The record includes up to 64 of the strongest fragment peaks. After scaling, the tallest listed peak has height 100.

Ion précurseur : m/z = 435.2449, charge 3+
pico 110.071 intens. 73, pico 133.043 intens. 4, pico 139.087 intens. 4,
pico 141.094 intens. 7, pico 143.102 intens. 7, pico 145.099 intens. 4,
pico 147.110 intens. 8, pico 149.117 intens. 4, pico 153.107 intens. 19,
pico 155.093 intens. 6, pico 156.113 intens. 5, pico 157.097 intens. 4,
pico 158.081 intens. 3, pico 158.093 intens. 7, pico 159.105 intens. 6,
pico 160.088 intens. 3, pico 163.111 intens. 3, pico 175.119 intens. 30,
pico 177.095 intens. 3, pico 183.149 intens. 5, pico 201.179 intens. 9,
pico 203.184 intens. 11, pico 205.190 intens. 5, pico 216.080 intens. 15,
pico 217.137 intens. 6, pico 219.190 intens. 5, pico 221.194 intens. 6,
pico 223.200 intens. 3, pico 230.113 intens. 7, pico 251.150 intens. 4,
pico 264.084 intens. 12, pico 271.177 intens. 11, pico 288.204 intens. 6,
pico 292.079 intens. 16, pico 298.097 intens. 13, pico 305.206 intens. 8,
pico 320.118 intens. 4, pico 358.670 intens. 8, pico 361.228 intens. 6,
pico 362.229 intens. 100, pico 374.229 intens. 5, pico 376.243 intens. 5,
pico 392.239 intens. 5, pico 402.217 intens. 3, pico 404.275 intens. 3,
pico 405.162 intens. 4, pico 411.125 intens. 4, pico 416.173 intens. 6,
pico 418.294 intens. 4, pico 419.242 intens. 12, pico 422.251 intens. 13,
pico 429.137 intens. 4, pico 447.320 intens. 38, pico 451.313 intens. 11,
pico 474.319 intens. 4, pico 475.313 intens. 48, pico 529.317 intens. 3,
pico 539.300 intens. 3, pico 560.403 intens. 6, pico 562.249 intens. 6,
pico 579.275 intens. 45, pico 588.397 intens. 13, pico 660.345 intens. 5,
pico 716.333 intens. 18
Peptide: [+304.2054]-GLLHC[+57.0215]MIR [99%]
PTMs: an iTRAQ 8-plex tag on the N-terminus and carbamidomethylation on C5
Elemental formula: C49[13C]7H98N17[15N]O13S2
Calculated monoisotopic mass: 1302.7207 Da
Precursor mass error: -6.0 ppm
Backbone bonds with an ion: 7 of 7
Observed mass: 1302.713 Da
Order not fixed by the main ion series: none
Fragment ions:
110.071	imm H
133.043	imm C(cam)
158.093	y1-NH3
175.119	y1
251.150	internal LH
264.084	internal C[+57.0215]M-CO
271.177	y2-NH3
288.204	y2
292.079	internal C[+57.0215]M
298.097	internal HC[+57.0215]
358.670	y5^2
362.229	b1
402.217	y3-NH3
405.162	internal C[+57.0215]MI
419.242	y3
429.137	internal HC[+57.0215]M
447.320	a2
475.313	b2
560.403	a3
562.249	y4-NH3
579.275	y4
588.397	b3
716.333	y5

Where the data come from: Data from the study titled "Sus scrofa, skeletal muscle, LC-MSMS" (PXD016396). The material is from Sus scrofa domesticus. Weaned piglets were fed a control diet (1.31% lysine), a lysine-deficient diet (0.83%), or a lysine-deficient diet followed by rescue with the control level, to test whether satellite cells and the mTORC1 pathway mediate lysine-driven muscle growth. Longissimus dorsi muscle from day 28 was analysed by 8-plex iTRAQ proteomics, with the three diet groups multiplexed in each run. Sample details: run type: fraction series; strain: Duroc x Landrace x Large White crossbred; material: longissimus dorsi skeletal muscle; multiplexed diets: control (1.31% lysine), lysine deficiency (0.83% lysine), lysine rescue, pooled reference; fraction: 14. The digesting enzyme was trypsin. Tandem mass spectra were obtained on Orbitrap Fusion by means of HCD fragmentation.